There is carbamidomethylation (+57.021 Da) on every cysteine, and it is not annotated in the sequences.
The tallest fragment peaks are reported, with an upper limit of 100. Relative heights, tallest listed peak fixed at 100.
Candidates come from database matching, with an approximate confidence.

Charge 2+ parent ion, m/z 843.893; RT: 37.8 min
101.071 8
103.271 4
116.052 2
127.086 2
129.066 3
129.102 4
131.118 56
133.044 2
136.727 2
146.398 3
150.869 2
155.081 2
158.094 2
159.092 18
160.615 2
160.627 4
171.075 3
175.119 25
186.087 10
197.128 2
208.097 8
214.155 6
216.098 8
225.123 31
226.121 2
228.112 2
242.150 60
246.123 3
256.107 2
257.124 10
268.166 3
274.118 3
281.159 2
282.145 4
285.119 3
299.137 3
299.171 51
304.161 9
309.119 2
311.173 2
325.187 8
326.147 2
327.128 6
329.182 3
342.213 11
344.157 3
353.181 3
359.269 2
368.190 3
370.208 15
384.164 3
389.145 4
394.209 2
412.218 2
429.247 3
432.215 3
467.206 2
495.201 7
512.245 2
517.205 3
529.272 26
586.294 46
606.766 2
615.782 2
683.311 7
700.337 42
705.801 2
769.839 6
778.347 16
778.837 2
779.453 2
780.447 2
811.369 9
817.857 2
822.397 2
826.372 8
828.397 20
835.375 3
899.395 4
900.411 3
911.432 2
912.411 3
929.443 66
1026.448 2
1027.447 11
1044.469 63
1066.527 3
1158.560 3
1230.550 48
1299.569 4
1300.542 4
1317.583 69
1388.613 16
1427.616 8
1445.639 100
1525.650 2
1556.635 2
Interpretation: LQGASWDTQNGPQER, 99%
Mods: none
Formula: C70H107N23O26
Monoisotopic mass: 1685.7758 Da
Matched intensity: 80%
Bond coverage: 13 of 14
From protein: Membrane protein MLC1 (MLC1, Q15049)
Position in protein: 335-349
Annotation:
- 101.071: imm(Q)
- 127.086: int GP-CO
- 129.066: int GA
- 155.081: int GP
- 158.094: y1-NH3
- 159.092: imm(W)
- 175.119: y1
- 186.087: int QG
- 214.155: a2
- 216.098: int GAS
- 225.123: b2-NH3
- 242.150: b2
- 246.123: int SW-CO
- 256.107: int SW-H2O
- 257.124: int QGA
- 274.118: int SW
- 281.159: b3-H2O
- 282.145: b3-NH3
- 299.171: b3
- 304.161: y2
- 326.147: int TQN-H2O
- 342.213: a4
- 344.157: int TQN
- 353.181: b4-NH3
- 370.208: b4
- 389.145: int SWD
- 432.215: y3
- 512.245: y4-NH3
- 529.272: y4
- 586.294: y5
- 615.782: y10^2+
- 683.311: y6-NH3
- 700.337: y6
- 778.347: y14-H2O^2+
- 778.837: y14-NH3^2+
- 811.369: y7-NH3
- 828.397: y7
- 835.375: precursor-NH3^2+
- 911.432: y8-H2O
- 912.411: y8-NH3
- 929.443: y8
- 1027.447: y9-NH3
- 1044.469: y9
- 1230.550: y10
- 1299.569: y11-H2O
- 1317.583: y11
- 1388.613: y12
- 1445.639: y13

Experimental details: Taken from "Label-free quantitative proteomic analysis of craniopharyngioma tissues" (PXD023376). Sample: Homo sapiens. Digestion enzyme: trypsin. MS/MS on Q Exactive Plus, fragmentation by HCD.